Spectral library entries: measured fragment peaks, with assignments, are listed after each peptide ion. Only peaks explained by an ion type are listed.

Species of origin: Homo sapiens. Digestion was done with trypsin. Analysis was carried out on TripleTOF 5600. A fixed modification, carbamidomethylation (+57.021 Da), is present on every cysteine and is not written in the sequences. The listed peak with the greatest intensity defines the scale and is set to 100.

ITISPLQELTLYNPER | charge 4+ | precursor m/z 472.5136
MZ 401.214 INT 100 = y3+
MZ 515.265 INT 50 = y4+
MZ 678.327 INT 46 = y5+
MZ 86.094 INT 40 = immonium L/I
MZ 215.141 INT 26 = b2+
MZ 791.419 INT 26 = y6+
MZ 512.316 INT 23 = b5+
MZ 415.254 INT 23 = b4+
MZ 187.143 INT 19 = a2+
MZ 310.214 INT 15 = b3-H2O+
MZ 498.237 INT 14 = y4-NH3+
MZ 201.110 INT 13 = y3++
MZ 175.119 INT 12 = y1+
MZ 1078.627 INT 11 = b10-H2O+
MZ 1005.537 INT 11 = y8+
MZ 426.237 INT 11 = SPLQ internal
MZ 468.254 INT 10 = parent-NH3++++
MZ 197.128 INT 10 = b2-H2O+
MZ 882.494 INT 9 = b8+
MZ 298.177 INT 9 = ISP internal
MZ 892.445 INT 7 = y7+
MZ 286.149 INT 7 = y2-H2O+
MZ 384.181 INT 7 = y3-NH3+
MZ 287.135 INT 7 = y2-NH3+
ID confidence: 99%